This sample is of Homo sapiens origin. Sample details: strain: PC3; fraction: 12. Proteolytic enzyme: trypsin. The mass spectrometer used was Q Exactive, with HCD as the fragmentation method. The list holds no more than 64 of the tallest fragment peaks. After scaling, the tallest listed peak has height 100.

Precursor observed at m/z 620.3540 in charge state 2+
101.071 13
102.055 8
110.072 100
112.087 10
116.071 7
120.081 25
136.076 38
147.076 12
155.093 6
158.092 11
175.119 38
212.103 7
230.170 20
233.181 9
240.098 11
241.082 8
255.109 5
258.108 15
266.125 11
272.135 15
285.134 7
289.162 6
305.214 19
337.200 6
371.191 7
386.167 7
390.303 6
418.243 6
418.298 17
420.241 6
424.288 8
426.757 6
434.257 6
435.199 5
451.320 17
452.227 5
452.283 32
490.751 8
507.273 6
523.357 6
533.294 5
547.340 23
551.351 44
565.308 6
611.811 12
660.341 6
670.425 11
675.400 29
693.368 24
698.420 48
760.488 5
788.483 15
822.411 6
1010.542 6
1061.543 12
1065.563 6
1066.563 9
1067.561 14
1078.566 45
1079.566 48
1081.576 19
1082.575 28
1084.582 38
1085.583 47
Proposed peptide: (+304.21)-LEQLYNR (confidence 99%)
Mods: a TMTpro tag on the N-terminus; Calculated monoisotopic mass: 1238.6944 Da; Precursor error: -0.7 ppm; Matched intensity: 29%; Protein match: DCN1-like protein 1 (DCUN1D1, Q96GG9); Location: 65-71
Fragment ions: Imm-Q 101.071 | Imm-E 102.055 | Imm-R-NH3 112.087 | Imm-Y 136.076 | y1-NH3 158.092 | y1 175.119 | y2-NH3 272.135 | y2 289.162 | whole tag 305.214 | internal EQL 371.191 | a1 390.303 | b1 418.298 | y3-NH3 435.199 | y3 452.227 | b2 547.340 | y4 565.308 | b3 675.400 | y5 693.368 | a4 760.488 | b4 788.483 | y6 822.411